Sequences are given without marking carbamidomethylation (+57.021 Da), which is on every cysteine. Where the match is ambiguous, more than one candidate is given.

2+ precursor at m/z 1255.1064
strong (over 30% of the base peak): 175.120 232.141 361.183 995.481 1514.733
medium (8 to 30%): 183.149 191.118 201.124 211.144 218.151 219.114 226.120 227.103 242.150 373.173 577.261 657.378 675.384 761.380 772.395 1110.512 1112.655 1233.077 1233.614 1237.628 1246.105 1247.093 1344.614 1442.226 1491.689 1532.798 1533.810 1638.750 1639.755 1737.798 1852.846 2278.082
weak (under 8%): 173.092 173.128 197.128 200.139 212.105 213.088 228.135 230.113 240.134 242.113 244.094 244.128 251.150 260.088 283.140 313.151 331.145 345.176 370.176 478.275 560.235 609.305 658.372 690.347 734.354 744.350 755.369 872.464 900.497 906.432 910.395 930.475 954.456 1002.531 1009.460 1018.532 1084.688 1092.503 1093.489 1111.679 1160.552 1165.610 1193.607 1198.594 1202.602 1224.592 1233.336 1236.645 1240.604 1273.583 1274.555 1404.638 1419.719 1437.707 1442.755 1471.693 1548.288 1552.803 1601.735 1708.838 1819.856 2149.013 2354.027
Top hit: SATAGLRDVFFAYDSFAISEEGR - high, 99%
PTMs: none; Calculated monoisotopic mass: 2508.1921 Da; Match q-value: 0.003; Taxon: Nitrospira moscoviensis; Cleavage: one end was not made by the enzyme; Stretches of unproven order: S1-R7, S19-E20
Matched peaks: 175.12 -> y1; 232.14 -> y2; 361.18 -> y3; 577.26 -> y5; 690.35 -> y6; 761.38 -> y7; 995.48 -> y9; 1110.51 -> y10; 1273.58 -> y11; 1344.61 -> y12; 1491.69 -> y13; 1638.75 -> y14; 1737.80 -> y15; 1852.85 -> y16; 657.38 -> b7; 772.40 -> b8; 1018.53 -> b10; 1165.61 -> b11; 1236.65 -> b12; 1514.73 -> b14; 1601.74 -> b15; 1819.86 -> b17; 2149.01 -> b20; 2278.08 -> b21; 560.24 -> y5-NH3; 744.35 -> y7-NH3; 1092.50 -> y10-H2O; 1093.49 -> y10-NH3; 1202.60 -> y22-H2O^2; 242.11 -> b3-H2O; 313.15 -> b4-H2O; 370.18 -> b5-H2O; 755.37 -> b8-NH3; 1246.11 -> prec-H2O^2; 173.09 -> int AT; 173.13 -> int IS-CO; 191.12 -> int FA-CO; 201.12 -> int IS; 212.11 -> int TAG-H2O; 219.11 -> int FA; 226.12 -> int ATA-H2O; 230.11 -> int TAG; 242.15 -> int AGL; 244.13 -> int ATA; 1639.76 -> y14+i

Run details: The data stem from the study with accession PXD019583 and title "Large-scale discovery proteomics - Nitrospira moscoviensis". The sample comes from Nitrospira moscoviensis. Recorded for this sample: strain: M-1; genome: NZ_CP011801.1; material: cells; medium: NOB mineral salts medium with nitrite; setting: membrane bioreactor, steady state; extract: membrane protein fraction (DDM solubilised). Protease: trypsin. Measured on Q Exactive.